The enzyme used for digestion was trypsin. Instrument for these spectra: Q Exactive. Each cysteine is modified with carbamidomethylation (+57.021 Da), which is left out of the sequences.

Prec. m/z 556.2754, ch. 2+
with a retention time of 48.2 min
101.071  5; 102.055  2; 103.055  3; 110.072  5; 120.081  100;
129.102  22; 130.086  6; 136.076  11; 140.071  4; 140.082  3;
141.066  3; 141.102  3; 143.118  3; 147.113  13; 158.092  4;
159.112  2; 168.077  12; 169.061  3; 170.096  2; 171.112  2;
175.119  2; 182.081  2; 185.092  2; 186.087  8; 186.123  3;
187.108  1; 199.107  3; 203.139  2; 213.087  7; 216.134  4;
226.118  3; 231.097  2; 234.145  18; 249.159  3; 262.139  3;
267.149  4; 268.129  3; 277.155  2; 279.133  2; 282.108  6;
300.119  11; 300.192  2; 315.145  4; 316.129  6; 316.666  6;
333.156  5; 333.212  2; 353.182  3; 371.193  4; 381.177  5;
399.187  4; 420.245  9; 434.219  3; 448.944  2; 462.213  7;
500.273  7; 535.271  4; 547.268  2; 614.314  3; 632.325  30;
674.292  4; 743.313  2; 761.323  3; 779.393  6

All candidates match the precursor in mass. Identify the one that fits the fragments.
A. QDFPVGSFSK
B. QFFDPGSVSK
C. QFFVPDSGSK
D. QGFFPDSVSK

QGFFPDSVSK, choice D.

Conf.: near certain
Peak labels: 101.071: a1, 120.081: immonium F, 129.102: y1-H2O, 130.086: y1-NH3, 147.113: y1, 158.092: a2, 159.112: SV-CO internal, 168.077: b2-H2O, 169.061: b2-NH3, 185.092: PD-CO internal, 186.087: b2, 187.108: SV internal, 213.087: PD internal, 216.134: y2-H2O, 234.145: y2, 282.108: PDS-H2O internal, 300.119: PDS internal, 315.145: b3-H2O, 316.129: b3-NH3, 316.666: y6 2+, 333.156: b3, 333.212: y3, 399.187: PDSV internal, 420.245: y4, 462.213: b4-H2O, 535.271: y5, 547.268: p-H2O 2+, 614.314: y6-H2O, 632.325: y6, 674.292: b6-H2O, 761.323: b7-H2O, 779.393: y7